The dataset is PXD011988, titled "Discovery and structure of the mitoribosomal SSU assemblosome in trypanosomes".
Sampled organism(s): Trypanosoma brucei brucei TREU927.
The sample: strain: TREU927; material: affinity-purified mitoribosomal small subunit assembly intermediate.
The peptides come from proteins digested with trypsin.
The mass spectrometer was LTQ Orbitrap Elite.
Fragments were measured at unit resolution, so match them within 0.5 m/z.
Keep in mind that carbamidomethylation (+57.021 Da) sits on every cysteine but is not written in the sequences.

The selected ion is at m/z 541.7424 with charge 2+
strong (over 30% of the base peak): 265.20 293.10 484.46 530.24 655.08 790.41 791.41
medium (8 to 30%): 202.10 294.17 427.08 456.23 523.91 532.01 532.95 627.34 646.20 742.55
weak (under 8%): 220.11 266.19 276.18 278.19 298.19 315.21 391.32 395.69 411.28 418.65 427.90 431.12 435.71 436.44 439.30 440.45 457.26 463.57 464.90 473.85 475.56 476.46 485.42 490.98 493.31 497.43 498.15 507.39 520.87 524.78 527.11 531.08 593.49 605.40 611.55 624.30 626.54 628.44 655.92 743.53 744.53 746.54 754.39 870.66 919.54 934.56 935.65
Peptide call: YEYSTYTR
Reliability: 99%
Lower-ranked matches: none
Elemental formula: C49H67N11O17 | Precursor mass error: -1.3 ppm | Share of listed intensity explained: 44% | Bond coverage: 5 of 7 | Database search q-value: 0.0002 | Source protein: Large ribosomal subunit protein uL29m (Tb09.160.5240, Q38EM7) | Residues: 395-402 | Observed mass: 1081.470 Da | Order not shown by the fragments: S4-T5, T7-R8
Peak annotations: 276.18 y2; 439.30 y3; 627.34 y5; 790.41 y6; 919.54 y7; 293.10 b2; 456.23 b3; 265.20 a2; 532.95 precursor-H2O++; 457.26 b3 isotope; 628.44 y5 isotope; 791.41 y6 isotope